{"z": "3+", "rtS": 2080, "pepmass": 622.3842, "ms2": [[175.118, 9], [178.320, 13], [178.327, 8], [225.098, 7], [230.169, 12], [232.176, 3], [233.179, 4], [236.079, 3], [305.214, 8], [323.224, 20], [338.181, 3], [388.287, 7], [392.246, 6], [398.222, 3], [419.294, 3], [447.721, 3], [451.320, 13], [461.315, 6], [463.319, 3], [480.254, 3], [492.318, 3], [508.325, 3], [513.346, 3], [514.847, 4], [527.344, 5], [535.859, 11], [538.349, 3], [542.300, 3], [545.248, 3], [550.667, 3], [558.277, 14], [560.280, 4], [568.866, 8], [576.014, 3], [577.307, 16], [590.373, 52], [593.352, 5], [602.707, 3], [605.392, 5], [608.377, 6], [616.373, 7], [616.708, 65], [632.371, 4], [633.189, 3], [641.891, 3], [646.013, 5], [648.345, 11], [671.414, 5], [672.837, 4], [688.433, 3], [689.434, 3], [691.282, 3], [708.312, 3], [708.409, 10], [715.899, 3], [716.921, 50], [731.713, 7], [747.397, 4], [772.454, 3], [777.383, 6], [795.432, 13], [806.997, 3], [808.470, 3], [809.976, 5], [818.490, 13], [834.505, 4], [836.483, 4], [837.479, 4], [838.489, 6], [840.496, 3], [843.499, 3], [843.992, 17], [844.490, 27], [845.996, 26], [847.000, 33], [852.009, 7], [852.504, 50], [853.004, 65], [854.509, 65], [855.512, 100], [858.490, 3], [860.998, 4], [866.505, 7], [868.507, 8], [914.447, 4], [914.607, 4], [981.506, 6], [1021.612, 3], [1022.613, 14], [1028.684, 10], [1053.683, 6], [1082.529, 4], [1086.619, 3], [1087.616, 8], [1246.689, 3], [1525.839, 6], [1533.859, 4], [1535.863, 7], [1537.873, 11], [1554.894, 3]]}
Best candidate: (tmtpro)-RQVLIRPC(cam)SK(tmtpro), 90%
PTMs: a TMTpro tag on the N-terminus, carbamidomethylation on C8 and a TMTpro tag on K10
Molecular formula: C69[13C]14H147N21[15N]4O20S
Calculated monoisotopic mass: 1864.1326 Da
Precursor error: -1.0 ppm
Matched intensity: 14%
Bonds covered: 6 of 9
Organism: Homo sapiens
Residues whose order the peaks leave open: Q2-V3, P7-C8
Fragment assignments:
ion	m/z
intact tag	305.214
y4++	398.222
y1+	451.320
b1+	461.315
b6-NH3++	527.344
b6++	535.859
y2+	538.349
parent-H2O+++	616.373
parent-NH3+++	616.708
b3-NH3+	671.414
b3+	688.433
y4+	795.432
b5+	914.607
b6-NH3+	1053.683

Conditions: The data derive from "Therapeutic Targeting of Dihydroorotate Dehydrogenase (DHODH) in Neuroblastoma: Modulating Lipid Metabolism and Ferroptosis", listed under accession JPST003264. The sample comes from Homo sapiens. The sample: strain: SK-N-BE(2)C; material: cells; medium: DMEM with 10% fetal bovine serum; mixed conditions: Regorafenib vs DMSO vehicle, DHODH shRNA knockdown vs LacZ control; fraction: fraction 7. The protease here was trypsin. For these measurements the instrument was Orbitrap Fusion Lumos and fragmentation was done by HCD.